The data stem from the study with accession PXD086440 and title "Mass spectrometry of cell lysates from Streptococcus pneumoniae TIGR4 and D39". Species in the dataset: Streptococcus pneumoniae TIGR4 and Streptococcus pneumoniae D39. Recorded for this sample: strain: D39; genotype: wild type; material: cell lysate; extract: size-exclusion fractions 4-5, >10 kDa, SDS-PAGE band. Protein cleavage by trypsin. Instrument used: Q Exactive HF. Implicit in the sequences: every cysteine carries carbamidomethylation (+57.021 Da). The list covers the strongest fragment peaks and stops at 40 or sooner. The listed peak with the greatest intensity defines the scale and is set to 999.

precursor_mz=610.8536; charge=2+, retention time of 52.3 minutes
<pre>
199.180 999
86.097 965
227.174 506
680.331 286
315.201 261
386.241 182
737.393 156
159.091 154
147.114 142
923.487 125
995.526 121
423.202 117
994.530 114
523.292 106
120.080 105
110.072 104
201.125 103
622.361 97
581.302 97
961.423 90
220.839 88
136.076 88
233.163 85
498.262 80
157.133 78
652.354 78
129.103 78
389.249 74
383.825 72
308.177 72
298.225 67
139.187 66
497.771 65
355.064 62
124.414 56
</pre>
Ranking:
#1 LLASVDVHAPAK, 99%
Molecular formula: C55H93N15O16
Calculated mass: 1219.6925 Da
Precursor mass error: +0.1 ppm
Matched intensity: 69%
Bonds covered: 8 of 11
Protein: Endopeptidase O (pepO, A0A0H2ZQ35)
Protein positions: 583-594
Organism: Streptococcus pneumoniae
Precursor neutral mass: 1219.693 Da
Residues the ladder does not order: S4-V5, P10-A11
Ions assigned: immonium L/I = 86.097, immonium H = 110.072, y1-H2O = 129.103, y1 = 147.114, a2 = 199.180, y2-NH3 = 201.125, b2 = 227.174, y3 = 315.201, y4 = 386.241, y10^2 = 497.771, y5 = 523.292, y6 = 622.361, y7 = 737.393, y9 = 923.487, y10 = 994.530, y10 iso1 = 995.526